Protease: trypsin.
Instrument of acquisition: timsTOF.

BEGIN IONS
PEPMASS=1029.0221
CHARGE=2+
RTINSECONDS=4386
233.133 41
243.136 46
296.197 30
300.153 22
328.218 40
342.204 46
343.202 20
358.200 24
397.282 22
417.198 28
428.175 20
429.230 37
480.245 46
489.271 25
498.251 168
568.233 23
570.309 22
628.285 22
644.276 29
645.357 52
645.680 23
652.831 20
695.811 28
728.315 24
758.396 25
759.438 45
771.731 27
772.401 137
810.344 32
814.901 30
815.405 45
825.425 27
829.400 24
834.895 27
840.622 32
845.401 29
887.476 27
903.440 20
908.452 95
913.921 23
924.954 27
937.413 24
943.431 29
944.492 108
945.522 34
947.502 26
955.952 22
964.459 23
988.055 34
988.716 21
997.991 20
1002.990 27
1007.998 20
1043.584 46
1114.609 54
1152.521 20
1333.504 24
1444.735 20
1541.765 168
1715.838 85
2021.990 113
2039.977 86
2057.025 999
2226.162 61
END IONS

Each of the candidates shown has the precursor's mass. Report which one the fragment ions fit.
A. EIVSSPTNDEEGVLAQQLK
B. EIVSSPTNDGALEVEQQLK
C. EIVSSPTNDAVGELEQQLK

C. For the b and y ions, the match counts are 9 for A, 10 for B and 13 for C.

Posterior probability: 0.99
Assigned peaks: b2 (243.136), internal GEL (300.153), b3 (342.204), internal PTND (428.175), b4 (429.230), b5-18 (498.251), y5 (645.357), y15^2 (814.901), y15^2+i (815.405), y7 (887.476), b9 (943.431), y8 (944.492), y9 (1043.584), y10 (1114.609), y13 (1444.735), y14 (1541.765), y16 (1715.838), parent (2057.025)